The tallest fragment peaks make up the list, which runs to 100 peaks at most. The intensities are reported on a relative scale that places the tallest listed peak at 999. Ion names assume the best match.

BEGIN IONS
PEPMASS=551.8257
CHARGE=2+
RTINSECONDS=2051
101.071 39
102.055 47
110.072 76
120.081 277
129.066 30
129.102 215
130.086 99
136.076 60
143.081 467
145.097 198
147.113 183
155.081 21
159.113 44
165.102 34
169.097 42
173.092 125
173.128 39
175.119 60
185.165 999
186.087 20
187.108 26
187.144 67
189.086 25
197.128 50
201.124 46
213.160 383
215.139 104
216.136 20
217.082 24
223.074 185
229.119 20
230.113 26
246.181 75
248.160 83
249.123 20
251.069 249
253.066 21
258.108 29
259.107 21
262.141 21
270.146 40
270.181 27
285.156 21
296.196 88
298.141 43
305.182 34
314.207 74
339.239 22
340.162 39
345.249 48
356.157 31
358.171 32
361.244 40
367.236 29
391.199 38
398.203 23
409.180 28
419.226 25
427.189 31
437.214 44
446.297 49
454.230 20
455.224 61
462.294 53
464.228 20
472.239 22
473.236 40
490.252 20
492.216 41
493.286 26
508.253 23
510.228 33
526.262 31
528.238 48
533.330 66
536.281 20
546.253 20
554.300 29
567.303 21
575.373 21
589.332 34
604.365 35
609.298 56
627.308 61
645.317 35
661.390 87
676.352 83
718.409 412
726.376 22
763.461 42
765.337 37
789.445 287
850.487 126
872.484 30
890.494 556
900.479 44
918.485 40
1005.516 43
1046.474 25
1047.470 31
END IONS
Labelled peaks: 147.113 y1; 246.181 y2; 345.249 y3; 446.297 y4; 533.330 y5; 604.365 y6; 661.390 y7; 718.409 y8; 789.445 y9; 890.494 y10; 213.160 b2; 314.207 b3; 129.102 y1-H2O; 130.086 y1-NH3; 872.484 y10-H2O; 493.286 y11-H2O 2+; 296.196 b3-H2O; 367.236 b4-H2O; 185.165 a2; 101.071 int AG-CO; 129.066 int AG; 145.097 int TA-CO; 155.081 int TA-H2O; 173.092 int TA; 173.128 int TV-CO; 186.087 int AGG; 187.144 int IT-CO; 189.086 int ST; 197.128 int IT-H2O; 201.124 int TV; 215.139 int IT; 230.113 int TAG
Candidates, best first: {"VITAGGASTVVK": "99%"}
Formula: C48H87N13O16
Matched intensity: 56%
Backbone bonds with an ion: 10 of 11
Precursor neutral mass: 1101.637 Da
Stretches of unproven order: V1-I2

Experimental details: Sample organism: Drosophila melanogaster. Proteins were subjected to digestion with trypsin. Mass spectrometer: Q Exactive. Fragmentation method: HCD.